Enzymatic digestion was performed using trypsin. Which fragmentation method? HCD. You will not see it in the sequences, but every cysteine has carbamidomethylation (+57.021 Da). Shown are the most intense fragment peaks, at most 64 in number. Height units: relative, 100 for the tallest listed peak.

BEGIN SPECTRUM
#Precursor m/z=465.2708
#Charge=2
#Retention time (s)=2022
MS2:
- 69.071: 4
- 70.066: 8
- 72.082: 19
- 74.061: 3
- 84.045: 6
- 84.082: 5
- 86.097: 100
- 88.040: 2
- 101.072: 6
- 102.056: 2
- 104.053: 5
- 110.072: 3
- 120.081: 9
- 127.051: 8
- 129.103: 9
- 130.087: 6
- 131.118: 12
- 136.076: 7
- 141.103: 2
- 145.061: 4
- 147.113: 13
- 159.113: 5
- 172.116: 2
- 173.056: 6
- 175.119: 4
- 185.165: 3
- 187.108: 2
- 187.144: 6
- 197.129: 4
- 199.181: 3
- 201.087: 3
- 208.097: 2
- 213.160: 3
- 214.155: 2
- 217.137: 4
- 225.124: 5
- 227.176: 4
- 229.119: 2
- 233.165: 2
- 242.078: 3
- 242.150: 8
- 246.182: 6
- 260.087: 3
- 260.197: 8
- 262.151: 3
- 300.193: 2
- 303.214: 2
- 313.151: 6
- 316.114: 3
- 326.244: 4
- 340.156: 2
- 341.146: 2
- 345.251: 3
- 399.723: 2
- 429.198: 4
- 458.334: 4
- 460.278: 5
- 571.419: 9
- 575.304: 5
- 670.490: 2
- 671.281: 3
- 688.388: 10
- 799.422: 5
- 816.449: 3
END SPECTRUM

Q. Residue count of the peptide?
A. 8 residues in total.

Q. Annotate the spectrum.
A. 84.045 -> E-18 immonium | 84.082 -> K-17 immonium | 86.097 -> L/I immonium | 88.040 -> D immonium | 101.072 -> Q immonium | 102.056 -> E immonium | 129.103 -> y1-18 | 130.087 -> y1-17 | 147.113 -> y1 | 201.087 -> internal-AE | 214.155 -> a2 | 225.124 -> b2-17 | 229.119 -> internal-LD | 242.150 -> b2 | 260.197 -> y2 | 316.114 -> internal-DAE | 399.723 -> y7-18^2+ | 429.198 -> internal-LDAE | 460.278 -> y4 | 575.304 -> y5 | 688.388 -> y6 | 799.422 -> y7-17 | 816.449 -> y7

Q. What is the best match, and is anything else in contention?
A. IQLDAELK (99%)

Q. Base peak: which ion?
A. Peak at m/z 86.097, assigned L/I immonium: the immonium ion of leucine or isoleucine.

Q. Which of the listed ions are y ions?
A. y1, y2, y4, y5, y6 and y7.

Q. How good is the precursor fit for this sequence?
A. By calculation the m/z is 465.2687, which means an error of +4.4 ppm.